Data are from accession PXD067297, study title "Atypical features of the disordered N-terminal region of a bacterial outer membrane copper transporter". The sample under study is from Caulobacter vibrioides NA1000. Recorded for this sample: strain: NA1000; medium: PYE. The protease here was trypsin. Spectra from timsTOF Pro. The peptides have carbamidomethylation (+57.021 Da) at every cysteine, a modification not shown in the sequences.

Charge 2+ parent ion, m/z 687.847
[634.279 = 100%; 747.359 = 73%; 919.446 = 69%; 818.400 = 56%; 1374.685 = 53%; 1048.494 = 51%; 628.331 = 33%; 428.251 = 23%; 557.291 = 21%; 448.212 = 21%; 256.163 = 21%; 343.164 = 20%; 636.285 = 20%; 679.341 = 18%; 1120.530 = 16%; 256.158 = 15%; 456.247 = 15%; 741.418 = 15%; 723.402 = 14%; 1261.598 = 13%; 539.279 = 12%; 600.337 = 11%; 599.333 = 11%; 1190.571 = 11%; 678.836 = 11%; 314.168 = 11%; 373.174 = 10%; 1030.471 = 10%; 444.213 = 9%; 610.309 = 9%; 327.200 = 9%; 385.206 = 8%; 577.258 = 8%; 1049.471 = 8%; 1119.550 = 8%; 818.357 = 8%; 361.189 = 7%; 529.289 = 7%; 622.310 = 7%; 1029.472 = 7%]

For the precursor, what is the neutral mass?
In daltons, 1373.679, from (m/z − 1.00728) × 2.

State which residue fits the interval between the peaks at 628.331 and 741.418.
Between the peaks lies a gap of 113.087, matching leucine or isoleucine (L/I), for which the residue mass is 113.084.

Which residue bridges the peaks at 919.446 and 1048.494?
The difference is 129.048, which corresponds to glutamate (E), residue mass 129.043.

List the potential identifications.
LAAAETALGESDAR
Estimated confidence: 99%
Other candidates: none close

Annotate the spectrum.
256.163 (b3) | 327.200 (b4) | 343.164 (internal AAAE) | 361.189 (y3) | 373.174 (internal AAET) | 428.251 (a5) | 448.212 (y4) | 456.247 (b5) | 539.279 (b6-H2O) | 557.291 (b6) | 577.258 (y5) | 600.337 (a7) | 610.309 (b7-H2O) | 622.310 (y13-H2O++) | 628.331 (b7) | 634.279 (y6) | 678.836 (p-H2O++) | 679.341 (p-NH3++) | 723.402 (b8-H2O) | 741.418 (b8) | 747.359 (y7) | 818.400 (y8) | 919.446 (y9) | 1030.471 (y10-H2O) | 1048.494 (y10) | 1119.550 (y11) | 1190.571 (y12) | 1261.598 (y13) | 1374.685 (p)

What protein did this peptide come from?
Intermediate filament-like cell shape determinant creS (creS, A0A0H3CD98), residues 115 to 128.

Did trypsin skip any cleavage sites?
Zero missed sites.